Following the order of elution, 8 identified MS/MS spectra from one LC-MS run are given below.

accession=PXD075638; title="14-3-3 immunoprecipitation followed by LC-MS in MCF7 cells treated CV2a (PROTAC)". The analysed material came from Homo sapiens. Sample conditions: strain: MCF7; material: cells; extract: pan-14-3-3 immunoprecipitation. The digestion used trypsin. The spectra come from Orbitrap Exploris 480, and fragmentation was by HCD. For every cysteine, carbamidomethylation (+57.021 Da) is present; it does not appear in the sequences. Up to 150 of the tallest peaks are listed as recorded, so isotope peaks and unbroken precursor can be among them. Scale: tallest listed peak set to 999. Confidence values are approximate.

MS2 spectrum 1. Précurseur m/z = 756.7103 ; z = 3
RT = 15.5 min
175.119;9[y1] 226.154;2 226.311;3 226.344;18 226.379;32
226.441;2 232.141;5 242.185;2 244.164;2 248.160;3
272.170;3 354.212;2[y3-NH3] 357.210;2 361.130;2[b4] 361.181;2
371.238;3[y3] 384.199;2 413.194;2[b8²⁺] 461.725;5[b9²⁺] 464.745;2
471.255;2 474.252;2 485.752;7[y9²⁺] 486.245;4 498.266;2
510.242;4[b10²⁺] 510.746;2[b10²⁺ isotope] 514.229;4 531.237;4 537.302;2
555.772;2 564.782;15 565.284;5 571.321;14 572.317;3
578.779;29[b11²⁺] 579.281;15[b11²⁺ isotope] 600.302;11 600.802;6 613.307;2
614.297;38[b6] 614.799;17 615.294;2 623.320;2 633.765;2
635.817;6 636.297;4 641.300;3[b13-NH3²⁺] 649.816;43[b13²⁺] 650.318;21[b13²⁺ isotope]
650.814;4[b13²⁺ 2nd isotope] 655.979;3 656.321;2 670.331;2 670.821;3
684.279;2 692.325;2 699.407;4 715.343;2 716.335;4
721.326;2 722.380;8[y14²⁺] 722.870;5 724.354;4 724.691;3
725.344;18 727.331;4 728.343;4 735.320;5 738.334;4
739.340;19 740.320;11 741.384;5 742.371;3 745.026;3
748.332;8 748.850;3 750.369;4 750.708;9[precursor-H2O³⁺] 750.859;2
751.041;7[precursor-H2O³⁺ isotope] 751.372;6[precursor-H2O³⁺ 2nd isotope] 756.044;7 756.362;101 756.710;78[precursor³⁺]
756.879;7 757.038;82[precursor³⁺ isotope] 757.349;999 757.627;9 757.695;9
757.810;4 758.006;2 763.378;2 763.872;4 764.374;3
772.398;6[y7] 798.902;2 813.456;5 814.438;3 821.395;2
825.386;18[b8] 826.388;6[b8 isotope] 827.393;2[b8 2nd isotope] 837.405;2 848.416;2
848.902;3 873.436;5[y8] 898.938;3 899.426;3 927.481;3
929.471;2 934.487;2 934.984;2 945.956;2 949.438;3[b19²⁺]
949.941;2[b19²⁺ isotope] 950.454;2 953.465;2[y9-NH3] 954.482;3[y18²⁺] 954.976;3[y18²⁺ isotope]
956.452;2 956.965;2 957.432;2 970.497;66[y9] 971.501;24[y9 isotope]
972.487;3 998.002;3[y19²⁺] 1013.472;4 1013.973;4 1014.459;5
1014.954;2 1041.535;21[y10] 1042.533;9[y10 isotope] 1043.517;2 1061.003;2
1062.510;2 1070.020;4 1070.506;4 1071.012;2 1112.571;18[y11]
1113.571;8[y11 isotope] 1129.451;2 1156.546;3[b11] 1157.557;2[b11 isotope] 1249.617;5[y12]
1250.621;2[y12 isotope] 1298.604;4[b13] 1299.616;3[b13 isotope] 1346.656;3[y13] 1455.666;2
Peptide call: GSESPRPNPPHAAPTGSQEPVR (very high, 99%)
Matched intensity: 28%
Bond coverage: 13 of 21
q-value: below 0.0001
Observed mass: 2267.109 Da

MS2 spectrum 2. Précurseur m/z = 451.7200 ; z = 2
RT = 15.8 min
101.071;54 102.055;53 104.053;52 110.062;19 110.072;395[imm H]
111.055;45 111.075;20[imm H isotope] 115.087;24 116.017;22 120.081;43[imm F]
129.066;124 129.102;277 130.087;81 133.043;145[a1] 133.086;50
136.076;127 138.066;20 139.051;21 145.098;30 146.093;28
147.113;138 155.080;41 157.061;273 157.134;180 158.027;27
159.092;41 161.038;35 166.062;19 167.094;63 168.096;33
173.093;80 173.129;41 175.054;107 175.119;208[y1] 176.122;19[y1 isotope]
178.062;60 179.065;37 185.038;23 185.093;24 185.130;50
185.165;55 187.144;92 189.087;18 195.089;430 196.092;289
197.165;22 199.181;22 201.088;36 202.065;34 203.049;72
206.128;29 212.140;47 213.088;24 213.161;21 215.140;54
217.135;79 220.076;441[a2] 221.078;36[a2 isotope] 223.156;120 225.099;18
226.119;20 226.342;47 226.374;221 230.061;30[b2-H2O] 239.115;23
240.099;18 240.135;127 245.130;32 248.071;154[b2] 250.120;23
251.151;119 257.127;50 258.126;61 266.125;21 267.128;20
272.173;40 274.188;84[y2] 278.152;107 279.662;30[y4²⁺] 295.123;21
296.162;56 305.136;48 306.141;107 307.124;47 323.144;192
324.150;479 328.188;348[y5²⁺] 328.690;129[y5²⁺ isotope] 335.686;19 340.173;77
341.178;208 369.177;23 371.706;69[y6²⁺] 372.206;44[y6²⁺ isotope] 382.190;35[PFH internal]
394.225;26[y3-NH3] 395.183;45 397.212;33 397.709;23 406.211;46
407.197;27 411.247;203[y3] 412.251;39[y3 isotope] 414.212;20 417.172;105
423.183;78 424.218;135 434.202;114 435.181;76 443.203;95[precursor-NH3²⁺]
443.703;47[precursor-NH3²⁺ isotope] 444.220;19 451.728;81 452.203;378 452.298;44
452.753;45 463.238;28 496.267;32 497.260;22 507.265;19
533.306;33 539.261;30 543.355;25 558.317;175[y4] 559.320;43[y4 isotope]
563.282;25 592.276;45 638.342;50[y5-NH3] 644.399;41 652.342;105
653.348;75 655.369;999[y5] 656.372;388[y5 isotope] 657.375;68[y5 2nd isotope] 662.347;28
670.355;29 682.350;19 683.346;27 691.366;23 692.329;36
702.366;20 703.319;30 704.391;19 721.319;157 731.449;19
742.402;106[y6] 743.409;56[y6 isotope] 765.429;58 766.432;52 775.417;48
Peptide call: CSPFHVR (very high, 99%)
Matched intensity: 35%
Bond coverage: 6 of 6
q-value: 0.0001
Observed mass: 901.425 Da

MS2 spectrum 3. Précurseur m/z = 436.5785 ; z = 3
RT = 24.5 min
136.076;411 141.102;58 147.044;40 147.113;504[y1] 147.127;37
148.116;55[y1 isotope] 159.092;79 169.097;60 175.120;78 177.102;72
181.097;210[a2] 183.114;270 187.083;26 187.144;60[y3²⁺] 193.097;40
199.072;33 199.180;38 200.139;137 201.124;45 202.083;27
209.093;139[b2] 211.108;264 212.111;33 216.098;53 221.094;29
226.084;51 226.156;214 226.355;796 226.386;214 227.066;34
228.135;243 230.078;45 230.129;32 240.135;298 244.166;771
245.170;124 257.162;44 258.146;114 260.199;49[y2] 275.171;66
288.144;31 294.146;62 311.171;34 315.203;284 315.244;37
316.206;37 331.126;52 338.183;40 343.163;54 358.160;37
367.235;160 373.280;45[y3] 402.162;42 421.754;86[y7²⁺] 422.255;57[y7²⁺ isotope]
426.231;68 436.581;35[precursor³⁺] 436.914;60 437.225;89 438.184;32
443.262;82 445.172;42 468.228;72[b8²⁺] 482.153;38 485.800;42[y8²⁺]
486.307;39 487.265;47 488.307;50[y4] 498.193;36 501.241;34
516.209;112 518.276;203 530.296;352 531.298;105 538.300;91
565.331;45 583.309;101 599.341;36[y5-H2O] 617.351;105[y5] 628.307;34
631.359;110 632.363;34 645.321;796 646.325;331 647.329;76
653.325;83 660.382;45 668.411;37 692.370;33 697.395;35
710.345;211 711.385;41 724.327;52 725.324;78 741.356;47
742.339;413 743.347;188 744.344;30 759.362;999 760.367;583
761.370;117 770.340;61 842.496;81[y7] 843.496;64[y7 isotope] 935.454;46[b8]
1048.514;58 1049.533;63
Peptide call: (-17.03)-QPEKPKEDLLK (high, 90%)
Matched intensity: 13%
Bond coverage: 8 of 10
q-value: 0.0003
Observed mass: 1306.714 Da
Likely co-fragmented peptide: LNDSQAPK/2 at m/z 436.73, with 228.135 (b2), 244.166 (y2), 315.203 (y3), 343.163 (b3), 443.262 (y4), 530.296 (y5), 645.321 (y6), 759.362 (y7)

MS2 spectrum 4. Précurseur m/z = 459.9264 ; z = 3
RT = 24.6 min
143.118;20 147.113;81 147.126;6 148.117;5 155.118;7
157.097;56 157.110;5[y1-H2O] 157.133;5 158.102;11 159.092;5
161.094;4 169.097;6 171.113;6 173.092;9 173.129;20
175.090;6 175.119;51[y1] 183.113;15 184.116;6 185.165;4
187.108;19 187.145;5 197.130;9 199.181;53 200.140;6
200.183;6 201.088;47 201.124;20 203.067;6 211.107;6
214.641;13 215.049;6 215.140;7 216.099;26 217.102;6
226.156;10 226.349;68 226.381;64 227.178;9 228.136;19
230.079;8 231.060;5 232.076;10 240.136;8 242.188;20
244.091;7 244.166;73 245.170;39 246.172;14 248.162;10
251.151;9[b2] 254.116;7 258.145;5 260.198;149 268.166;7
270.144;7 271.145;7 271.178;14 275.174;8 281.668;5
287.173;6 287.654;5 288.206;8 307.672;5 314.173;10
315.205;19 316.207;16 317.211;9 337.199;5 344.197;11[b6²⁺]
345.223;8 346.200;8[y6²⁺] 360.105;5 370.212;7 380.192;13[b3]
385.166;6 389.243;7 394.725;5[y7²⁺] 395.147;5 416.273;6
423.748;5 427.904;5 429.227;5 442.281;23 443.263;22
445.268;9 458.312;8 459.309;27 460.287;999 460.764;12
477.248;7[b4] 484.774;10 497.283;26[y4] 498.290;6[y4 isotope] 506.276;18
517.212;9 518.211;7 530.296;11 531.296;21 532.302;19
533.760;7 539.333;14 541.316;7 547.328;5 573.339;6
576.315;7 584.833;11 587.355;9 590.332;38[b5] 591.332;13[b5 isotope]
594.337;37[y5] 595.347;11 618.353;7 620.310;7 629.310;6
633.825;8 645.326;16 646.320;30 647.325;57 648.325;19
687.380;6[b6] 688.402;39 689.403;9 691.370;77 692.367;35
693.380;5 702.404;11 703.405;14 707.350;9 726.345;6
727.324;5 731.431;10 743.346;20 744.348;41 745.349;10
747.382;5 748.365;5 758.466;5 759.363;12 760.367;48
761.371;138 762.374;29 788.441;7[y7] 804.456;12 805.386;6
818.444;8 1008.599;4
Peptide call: IHEPLPPPPPQR (high, 90%)
Matched intensity: 7%
Bond coverage: 8 of 11
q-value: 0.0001
Observed mass: 1376.757 Da

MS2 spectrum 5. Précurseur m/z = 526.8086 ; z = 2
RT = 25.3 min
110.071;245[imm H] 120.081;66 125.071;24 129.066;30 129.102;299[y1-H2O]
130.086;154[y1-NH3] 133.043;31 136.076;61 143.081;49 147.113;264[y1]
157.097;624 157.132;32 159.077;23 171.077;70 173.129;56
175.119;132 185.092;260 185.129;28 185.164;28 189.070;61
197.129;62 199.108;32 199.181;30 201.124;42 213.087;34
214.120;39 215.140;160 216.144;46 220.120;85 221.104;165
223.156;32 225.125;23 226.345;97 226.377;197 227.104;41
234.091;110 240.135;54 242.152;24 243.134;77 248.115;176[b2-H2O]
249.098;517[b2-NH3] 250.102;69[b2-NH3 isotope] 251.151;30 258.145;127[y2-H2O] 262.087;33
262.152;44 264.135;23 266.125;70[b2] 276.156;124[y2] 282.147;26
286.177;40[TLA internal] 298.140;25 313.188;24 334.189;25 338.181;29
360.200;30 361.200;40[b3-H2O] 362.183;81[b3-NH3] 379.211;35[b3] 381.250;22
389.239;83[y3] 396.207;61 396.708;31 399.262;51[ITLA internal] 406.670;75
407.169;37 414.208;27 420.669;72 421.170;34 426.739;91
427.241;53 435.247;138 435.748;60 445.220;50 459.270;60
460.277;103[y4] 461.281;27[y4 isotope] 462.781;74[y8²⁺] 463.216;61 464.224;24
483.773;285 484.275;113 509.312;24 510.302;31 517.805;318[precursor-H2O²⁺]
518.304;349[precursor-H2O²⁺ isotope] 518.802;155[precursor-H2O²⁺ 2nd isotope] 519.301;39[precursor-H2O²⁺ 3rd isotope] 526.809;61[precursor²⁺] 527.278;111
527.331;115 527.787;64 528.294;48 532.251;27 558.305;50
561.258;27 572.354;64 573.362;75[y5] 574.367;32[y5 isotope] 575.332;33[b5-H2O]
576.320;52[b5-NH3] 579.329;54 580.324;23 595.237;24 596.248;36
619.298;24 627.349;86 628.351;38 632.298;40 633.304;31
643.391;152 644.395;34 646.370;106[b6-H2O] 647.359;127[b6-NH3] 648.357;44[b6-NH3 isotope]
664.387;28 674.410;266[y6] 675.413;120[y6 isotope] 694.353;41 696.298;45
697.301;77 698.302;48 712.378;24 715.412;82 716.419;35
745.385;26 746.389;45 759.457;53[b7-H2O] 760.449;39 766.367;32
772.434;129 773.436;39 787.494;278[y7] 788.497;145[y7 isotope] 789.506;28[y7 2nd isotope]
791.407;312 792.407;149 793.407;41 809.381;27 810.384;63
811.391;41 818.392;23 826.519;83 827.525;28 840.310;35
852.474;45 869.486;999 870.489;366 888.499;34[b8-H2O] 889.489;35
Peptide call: QHITLALEK (very high, 99%)
Matched intensity: 36%
Bond coverage: 8 of 8
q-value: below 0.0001
Observed mass: 1051.603 Da
Likely co-fragmented peptide: SPPEALVQGR/2 at m/z 527.29, with 175.119 (y1), 185.092 (b2), 282.147 (b3), 360.200 (y3), 459.270 (y4), 572.354 (y5), 643.391 (y6), 772.434 (y7), 869.486 (y8)

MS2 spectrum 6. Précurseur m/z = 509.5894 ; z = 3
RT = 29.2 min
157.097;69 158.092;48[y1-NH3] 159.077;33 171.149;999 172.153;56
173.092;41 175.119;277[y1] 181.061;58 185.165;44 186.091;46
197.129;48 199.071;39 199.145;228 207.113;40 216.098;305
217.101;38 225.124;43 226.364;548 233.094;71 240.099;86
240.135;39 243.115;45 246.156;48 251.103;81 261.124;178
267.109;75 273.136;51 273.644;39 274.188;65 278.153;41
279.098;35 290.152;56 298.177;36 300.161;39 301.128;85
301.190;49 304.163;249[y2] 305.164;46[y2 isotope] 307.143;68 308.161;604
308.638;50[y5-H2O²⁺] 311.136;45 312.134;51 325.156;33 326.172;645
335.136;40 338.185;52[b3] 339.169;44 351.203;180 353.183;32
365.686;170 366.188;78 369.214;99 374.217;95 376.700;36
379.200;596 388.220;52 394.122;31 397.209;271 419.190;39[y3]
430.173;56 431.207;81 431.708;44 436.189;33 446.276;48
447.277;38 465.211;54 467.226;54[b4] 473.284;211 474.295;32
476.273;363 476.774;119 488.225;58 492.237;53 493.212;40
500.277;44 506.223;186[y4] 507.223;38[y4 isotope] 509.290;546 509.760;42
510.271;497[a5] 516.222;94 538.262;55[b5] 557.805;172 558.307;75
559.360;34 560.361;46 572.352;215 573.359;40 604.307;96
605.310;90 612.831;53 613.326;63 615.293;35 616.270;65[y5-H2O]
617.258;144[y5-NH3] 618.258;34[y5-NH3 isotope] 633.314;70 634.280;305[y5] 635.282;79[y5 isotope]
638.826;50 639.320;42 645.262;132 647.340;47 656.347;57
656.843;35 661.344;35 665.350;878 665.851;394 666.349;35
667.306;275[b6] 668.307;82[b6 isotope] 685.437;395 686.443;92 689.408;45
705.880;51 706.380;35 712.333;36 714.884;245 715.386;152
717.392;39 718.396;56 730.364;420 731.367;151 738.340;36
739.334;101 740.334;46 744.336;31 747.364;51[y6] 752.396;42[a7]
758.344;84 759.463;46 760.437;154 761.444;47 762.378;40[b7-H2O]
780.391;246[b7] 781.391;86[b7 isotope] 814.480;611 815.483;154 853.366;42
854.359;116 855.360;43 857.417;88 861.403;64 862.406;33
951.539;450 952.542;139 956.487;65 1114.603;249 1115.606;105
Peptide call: SLHEAELLQSDER (high, 90%)
Matched intensity: 16%
Bond coverage: 10 of 12
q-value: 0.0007
Observed mass: 1525.746 Da
Likely co-fragmented peptide: VVSQYHELVVQAR/3 at m/z 509.95, with 199.145 (b2), 246.156 (y2), 374.217 (y3), 473.284 (y4), 572.352 (y5), 685.437 (y6), 814.480 (y7), 951.539 (y8), 956.487 (b8), 1114.603 (y9)

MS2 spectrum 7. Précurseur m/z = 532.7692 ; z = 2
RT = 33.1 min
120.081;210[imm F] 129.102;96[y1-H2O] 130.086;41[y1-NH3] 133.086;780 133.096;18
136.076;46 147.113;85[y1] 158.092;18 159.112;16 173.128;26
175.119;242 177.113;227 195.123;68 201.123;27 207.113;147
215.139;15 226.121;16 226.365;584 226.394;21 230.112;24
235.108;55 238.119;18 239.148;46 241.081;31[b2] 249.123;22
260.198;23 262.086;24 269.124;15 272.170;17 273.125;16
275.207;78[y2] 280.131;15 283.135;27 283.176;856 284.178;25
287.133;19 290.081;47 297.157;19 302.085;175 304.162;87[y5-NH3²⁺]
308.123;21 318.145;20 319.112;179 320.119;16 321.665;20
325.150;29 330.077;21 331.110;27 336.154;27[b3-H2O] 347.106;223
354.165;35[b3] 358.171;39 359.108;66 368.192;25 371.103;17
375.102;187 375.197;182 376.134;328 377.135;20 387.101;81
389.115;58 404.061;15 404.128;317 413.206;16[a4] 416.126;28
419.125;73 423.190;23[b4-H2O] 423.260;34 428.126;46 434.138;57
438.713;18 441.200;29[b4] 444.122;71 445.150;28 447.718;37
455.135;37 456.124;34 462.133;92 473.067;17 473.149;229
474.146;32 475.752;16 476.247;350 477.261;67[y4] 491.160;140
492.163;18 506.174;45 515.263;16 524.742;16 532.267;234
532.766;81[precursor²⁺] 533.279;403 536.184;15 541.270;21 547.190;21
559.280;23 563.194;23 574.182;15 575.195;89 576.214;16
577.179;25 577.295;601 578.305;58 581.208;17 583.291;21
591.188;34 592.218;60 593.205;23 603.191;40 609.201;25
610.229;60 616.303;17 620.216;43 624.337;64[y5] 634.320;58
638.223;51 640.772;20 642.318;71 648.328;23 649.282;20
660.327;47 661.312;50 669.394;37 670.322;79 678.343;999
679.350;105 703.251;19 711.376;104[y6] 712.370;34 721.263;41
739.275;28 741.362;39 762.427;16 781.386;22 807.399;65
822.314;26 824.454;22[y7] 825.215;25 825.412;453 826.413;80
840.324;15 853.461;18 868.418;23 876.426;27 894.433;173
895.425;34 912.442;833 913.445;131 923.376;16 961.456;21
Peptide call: (-17.03)-QELSFSDKK (high, 90%)
Matched intensity: 8%
Bond coverage: 6 of 8
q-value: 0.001
Observed mass: 1063.524 Da

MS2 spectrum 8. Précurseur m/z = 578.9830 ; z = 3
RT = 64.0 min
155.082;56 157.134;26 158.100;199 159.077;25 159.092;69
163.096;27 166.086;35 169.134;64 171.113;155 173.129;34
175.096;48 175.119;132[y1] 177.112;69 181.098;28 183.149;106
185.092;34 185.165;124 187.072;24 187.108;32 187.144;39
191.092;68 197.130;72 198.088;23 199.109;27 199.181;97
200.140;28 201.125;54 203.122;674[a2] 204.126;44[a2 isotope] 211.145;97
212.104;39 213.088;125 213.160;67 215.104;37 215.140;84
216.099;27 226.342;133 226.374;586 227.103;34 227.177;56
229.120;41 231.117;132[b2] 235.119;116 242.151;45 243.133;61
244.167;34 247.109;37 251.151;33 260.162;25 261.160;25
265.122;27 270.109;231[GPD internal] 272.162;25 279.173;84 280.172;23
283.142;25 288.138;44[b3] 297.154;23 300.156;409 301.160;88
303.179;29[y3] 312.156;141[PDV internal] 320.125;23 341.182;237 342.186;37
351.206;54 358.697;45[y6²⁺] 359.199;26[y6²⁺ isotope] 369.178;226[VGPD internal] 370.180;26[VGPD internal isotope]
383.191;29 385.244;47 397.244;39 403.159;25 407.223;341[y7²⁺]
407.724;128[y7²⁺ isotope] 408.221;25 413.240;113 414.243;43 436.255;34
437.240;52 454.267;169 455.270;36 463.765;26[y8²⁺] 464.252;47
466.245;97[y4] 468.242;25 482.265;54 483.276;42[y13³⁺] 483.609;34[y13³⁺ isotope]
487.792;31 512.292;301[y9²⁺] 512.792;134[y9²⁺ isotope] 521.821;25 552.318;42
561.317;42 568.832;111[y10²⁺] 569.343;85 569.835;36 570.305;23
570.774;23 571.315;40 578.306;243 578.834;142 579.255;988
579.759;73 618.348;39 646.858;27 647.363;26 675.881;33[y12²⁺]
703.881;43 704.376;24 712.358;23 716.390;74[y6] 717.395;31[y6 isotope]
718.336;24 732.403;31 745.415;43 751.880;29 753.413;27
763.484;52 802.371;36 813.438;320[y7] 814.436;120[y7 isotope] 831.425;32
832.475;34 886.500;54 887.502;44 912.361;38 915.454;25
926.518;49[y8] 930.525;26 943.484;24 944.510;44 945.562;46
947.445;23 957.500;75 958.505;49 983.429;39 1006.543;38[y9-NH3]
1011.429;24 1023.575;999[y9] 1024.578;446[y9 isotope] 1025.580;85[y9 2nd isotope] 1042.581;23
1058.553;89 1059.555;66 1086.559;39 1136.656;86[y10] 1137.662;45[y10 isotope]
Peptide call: MVGPDVIPLPHIYGAR (very high, 99%)
Matched intensity: 40%
Bond coverage: 11 of 15
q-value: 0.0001
Observed mass: 1733.927 Da